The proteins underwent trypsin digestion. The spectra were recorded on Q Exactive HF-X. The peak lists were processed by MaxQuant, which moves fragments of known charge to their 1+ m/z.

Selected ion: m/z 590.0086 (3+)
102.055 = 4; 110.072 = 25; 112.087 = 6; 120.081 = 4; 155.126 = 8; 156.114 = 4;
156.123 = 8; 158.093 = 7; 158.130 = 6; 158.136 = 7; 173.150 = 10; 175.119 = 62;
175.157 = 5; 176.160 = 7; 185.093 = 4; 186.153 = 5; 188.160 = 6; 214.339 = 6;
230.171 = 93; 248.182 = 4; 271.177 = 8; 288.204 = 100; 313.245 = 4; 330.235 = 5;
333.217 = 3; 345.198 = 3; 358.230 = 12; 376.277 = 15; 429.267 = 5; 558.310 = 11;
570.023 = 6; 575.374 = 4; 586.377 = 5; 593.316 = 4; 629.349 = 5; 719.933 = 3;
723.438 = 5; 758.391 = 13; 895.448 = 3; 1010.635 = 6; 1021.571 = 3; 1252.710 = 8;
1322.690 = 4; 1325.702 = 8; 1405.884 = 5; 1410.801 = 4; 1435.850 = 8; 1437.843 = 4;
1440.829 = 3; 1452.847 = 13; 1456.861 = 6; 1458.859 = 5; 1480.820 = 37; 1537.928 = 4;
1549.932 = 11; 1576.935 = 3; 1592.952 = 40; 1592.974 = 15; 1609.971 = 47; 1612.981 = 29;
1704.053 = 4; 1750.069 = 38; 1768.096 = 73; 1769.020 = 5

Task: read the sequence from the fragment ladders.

Precursor m/z 590.0086, charge 3+, neutral mass 1767.004 Da.

We read the y series from the C-terminus, starting from water plus a proton (19.018):
y1 175.119: +156.101 = R
y2 288.204: +113.085 = L/I
y? 1010.635: +722.431 = unidentified residues
y? 1410.801: +400.166 = unidentified residues
Intact peptide (MH+) less the final y ion: 357.21 = Q with the terminal +229.16

The b-ion series, read from the N-terminus, with a start of 1.007 (one proton):
b1 358.230: +357.223 = Q with the terminal +229.16
b2 429.267: +71.037 = A
b3 558.310: +129.043 = E
b4 629.349: +71.039 = A
b5 758.391: +129.042 = E
b6 895.448: +137.057 = H
b7 1252.710: +357.262 = K(+229.16)
b9 1480.820: +228.110 = tentatively D + L/I, or E + V, or M + P, order unknown
Mass difference, last b ion to MH+ minus H2O: 269.18 = tentatively L/I + R, order unknown

Combined: [TMT6plex]-QAEAEHK[TMT6plex][228.110]LR. These steps give only the mass of each gap. L is written for L/I.

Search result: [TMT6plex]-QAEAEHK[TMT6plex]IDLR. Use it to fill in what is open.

Gap 228.110 -> ID (228.111)
Whole peptide: calculated 1767.004 Da, measured 1767.004.

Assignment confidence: 99%
Assigned peaks:
m/z 102.055: imm E
m/z 110.072: imm H
m/z 112.087: imm R-NH3
m/z 158.093: y1-NH3
m/z 175.119: y1
m/z 230.171: tag ion
m/z 271.177: y2-NH3
m/z 288.204: y2
m/z 330.235: a1
m/z 358.230: b1
m/z 429.267: b2
m/z 558.310: b3
m/z 586.377: K[TMT6plex]ID internal
m/z 629.349: b4
m/z 723.438: HK[TMT6plex]ID internal
m/z 758.391: b5
m/z 895.448: b6
m/z 1010.635: y6
m/z 1252.710: b7
m/z 1410.801: y10
m/z 1480.820: b9